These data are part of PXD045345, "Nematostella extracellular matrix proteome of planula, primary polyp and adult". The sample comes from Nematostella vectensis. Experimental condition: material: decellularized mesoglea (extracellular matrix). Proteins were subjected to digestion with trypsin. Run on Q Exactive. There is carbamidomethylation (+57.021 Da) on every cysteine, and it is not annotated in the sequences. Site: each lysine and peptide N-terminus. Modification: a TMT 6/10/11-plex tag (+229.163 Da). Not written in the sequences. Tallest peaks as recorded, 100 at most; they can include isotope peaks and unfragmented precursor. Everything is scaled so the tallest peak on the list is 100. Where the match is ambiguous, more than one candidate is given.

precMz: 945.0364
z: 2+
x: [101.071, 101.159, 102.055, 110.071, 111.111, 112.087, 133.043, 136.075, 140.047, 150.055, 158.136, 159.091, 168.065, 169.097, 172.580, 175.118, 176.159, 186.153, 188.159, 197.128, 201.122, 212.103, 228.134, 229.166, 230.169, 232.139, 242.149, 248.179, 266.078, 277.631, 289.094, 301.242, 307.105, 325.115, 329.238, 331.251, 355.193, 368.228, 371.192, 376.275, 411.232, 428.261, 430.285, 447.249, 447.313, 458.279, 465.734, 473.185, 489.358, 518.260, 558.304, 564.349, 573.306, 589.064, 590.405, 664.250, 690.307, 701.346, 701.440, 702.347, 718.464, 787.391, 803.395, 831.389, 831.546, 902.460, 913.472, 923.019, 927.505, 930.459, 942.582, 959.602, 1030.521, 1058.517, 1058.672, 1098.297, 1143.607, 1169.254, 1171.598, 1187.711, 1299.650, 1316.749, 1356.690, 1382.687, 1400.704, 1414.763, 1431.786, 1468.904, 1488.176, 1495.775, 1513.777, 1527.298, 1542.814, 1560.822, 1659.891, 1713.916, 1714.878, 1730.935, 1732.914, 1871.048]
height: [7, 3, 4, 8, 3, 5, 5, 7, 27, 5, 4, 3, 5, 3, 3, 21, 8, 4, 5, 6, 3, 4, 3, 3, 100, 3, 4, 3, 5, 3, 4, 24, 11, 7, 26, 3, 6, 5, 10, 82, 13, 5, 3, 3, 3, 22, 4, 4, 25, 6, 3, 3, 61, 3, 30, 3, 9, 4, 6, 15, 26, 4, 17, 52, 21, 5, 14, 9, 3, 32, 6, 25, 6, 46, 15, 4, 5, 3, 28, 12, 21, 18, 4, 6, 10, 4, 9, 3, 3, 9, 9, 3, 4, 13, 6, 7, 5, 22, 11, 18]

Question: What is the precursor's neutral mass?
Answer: 1888.058 Da, found by subtracting 1.00728 from the m/z and multiplying the difference by 2.

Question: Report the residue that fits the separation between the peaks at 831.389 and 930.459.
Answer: Gap of 99.070 observed, consistent with residue mass 99.068 for valine (V).

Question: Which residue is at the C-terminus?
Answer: K, that is, lysine.

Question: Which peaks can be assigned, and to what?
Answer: y1 376.28; y2 489.36; y3 590.41; y4 718.46; y5 831.55; y6 959.60; y7 1058.67; y8 1187.71; y9 1316.75; y10 1431.79; y11 1560.82; b1 329.24; b2 458.28; b3 573.31; b4 702.35; b5 831.39; b6 930.46; b7 1058.52; b8 1171.60; b9 1299.65; b10 1400.70; b11 1513.78; y4-NH3 701.44; y6-NH3 942.58; y10-NH3 1414.76; y11-H2O 1542.81; b10-H2O 1382.69; b11-H2O 1495.78; a1 301.24; a2 430.29; a5 803.40; a6 902.46; a7 1030.52; a8 1143.61; VQ internal 228.13; QL internal 242.15; DEEV internal 473.19; Imm-Q 101.07; Imm-E 102.06; cleaved tag 230.17

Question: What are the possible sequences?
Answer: VEDEEVQLQTIK
P(correct): 99%